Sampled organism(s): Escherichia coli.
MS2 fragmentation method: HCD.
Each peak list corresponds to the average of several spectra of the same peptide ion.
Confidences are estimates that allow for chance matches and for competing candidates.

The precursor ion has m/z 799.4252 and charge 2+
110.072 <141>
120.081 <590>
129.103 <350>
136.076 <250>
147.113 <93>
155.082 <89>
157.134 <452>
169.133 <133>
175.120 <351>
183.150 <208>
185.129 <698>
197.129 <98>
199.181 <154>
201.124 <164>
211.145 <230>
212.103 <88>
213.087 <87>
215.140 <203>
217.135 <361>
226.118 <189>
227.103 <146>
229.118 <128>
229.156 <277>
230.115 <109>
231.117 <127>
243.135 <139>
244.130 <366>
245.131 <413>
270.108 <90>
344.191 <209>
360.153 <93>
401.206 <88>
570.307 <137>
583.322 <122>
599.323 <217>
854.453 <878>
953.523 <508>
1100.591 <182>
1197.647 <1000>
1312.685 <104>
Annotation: 155.08 = y2-H2O | 157.13 = a2 | 185.13 = b2 | 401.21 = b4 | 1197.65 = b13 | 1312.69 = b14
Proposed peptides: {"AITDVVNIGIGGSDLGP": "probable"}
PTMs: none
Matched intensity: 24%
Backbone bonds with an ion: 4 of 16
Protein: Glucose-6-phosphate isomerase (pgi, P0A6T1)
Protein positions: 146-162
Protein's organism: Escherichia coli
Order taken from the database: A1-I2, T3-D4, V5-S13, L15-P17
Looks chimeric with: IATDPFVGNLTFFR [z=2] - 175.12 = y1 | 570.31 = y4 | 854.45 = y7 | 953.52 = y8 | 1100.59 = y9